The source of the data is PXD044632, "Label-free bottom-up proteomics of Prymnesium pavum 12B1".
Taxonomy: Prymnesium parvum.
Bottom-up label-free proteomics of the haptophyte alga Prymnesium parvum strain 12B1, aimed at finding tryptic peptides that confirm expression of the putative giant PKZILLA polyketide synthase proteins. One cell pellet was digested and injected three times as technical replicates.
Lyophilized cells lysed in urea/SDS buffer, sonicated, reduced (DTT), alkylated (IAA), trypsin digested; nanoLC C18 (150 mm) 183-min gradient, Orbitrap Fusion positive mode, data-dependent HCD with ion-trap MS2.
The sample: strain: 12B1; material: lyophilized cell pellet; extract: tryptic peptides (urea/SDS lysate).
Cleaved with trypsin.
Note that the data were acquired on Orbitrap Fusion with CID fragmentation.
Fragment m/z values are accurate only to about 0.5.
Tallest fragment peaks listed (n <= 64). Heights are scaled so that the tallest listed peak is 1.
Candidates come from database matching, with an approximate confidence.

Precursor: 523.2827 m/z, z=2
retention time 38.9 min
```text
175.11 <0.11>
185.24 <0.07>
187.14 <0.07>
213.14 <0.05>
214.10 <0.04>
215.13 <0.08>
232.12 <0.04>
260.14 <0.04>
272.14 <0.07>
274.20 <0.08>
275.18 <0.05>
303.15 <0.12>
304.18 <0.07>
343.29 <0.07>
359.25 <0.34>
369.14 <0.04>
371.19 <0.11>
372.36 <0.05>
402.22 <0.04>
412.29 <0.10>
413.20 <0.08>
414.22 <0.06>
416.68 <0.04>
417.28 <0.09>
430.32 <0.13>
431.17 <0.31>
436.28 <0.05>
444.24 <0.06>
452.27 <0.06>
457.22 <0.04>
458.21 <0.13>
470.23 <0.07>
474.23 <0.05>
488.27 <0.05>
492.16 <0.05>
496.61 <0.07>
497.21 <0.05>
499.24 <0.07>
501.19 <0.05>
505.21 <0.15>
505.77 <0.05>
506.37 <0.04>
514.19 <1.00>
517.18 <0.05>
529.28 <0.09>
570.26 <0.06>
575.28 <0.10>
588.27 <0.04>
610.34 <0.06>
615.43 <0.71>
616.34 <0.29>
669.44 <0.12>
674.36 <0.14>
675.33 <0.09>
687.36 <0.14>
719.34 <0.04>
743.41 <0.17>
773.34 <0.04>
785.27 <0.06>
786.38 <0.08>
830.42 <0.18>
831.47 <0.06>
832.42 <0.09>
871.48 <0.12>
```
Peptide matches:
- TGTGLSAVPSR (99%)
Modifications: none
Chemical formula: C43H76N14O16
Monoisotopic mass: 1044.5564 Da
Error: -5.3 ppm
From protein: At4g15545-like C-terminal domain-containing protein (AB1Y20_017622, A0AB34JNP7)
Position in protein: 165-175
Precursor neutral mass: 1044.551 Da
Order taken from the database: T1-G2, G4-L5, P9-S10
Assigned peaks: 175.11 is y1, 359.25 is y3, 458.21 is y4, 529.28 is y5, 616.34 is y6, 786.38 is y8, 444.24 is y9(2+), 260.14 is b3, 430.32 is b5, 517.18 is b6, 588.27 is b7, 687.36 is b8, 871.48 is b10, 412.29 is b5-H2O, 499.24 is b6-H2O, 570.26 is b7-H2O, 669.44 is b8-H2O, 232.12 is a3, 402.22 is a5, 514.19 is prec-H2O(2+)